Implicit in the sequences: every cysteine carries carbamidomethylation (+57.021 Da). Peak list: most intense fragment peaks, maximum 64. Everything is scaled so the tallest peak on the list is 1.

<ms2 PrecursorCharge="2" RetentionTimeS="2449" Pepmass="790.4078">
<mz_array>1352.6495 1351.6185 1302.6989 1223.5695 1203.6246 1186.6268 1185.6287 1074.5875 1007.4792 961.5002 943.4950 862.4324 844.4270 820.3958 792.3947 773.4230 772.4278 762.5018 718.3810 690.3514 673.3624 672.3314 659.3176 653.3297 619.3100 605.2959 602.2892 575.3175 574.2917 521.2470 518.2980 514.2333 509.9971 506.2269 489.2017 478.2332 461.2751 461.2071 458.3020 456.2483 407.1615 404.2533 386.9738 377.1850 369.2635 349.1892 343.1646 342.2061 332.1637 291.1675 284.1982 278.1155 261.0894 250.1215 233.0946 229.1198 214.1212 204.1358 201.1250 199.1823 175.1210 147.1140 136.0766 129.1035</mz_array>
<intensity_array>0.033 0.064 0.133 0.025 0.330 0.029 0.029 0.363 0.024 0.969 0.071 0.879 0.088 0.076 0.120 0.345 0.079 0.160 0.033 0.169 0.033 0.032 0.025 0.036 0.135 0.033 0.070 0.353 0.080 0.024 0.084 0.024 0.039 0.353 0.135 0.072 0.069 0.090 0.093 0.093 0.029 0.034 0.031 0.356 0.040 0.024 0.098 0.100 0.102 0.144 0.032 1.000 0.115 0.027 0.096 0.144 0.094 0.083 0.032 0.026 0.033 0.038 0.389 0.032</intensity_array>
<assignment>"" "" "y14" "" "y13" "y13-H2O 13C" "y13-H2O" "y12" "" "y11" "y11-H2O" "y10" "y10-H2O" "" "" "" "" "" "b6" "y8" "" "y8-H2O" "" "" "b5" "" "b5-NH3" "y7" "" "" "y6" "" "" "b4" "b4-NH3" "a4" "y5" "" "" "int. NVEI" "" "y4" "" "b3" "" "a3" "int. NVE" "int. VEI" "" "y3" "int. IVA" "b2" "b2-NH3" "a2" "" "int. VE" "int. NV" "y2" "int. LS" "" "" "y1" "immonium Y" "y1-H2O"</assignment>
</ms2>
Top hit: YNVEIVATDGGGLSGK
Assignment confidence: 0.99
Modified residues: none
Error: +7.7 ppm
Intensity explained: 80%
Source protein: Protocadherin beta-5 (PCDHB5, Q9Y5E4)
Residues: 314-329
Species: Homo sapiens
Residues the ladder does not order: Y1-N2, A7-T8

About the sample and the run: Sample: Homo sapiens. Fragment ions were generated by HCD.